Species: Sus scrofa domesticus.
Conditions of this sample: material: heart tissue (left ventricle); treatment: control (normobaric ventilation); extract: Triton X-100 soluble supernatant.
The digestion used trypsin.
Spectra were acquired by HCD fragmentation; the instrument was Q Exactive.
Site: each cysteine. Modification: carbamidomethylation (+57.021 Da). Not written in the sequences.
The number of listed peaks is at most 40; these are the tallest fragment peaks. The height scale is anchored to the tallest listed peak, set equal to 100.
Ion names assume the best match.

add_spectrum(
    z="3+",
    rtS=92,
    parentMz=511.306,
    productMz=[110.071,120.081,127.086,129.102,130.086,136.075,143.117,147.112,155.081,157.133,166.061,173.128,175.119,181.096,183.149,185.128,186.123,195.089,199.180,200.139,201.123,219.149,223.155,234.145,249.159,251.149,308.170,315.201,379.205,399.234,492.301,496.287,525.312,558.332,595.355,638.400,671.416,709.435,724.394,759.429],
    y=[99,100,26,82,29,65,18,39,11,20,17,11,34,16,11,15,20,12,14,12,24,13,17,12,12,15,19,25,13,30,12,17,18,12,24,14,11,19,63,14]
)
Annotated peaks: 147.112: y_1 +K, 525.312: y_5, 638.400: y_6 +L, 709.435: y_7 +A, 399.234: b_3 +RIE, 496.287: b_4 +P, 595.355: b_5 +V, 724.394: b_6 +E, 129.102: y_1-18, 130.086: y_1-17, 200.139: y_2-18, 201.123: y_2-17, 558.332: y_11-18^2, 127.086: b_2-17^2, 157.133: internal AL-28, 185.128: internal AL, 195.089: internal GH, 223.155: internal HL-28, 251.149: internal HL, 308.170: internal LGH, 379.205: internal ALGH, 110.071: H immonium
Sequences that fit:
#1 RIEPVEVALGHLAK | 0.90
Chemical formula: C69H118N20O19 | Explained intensity: 60% | Stretches of unproven order: R1-E3, G10-A13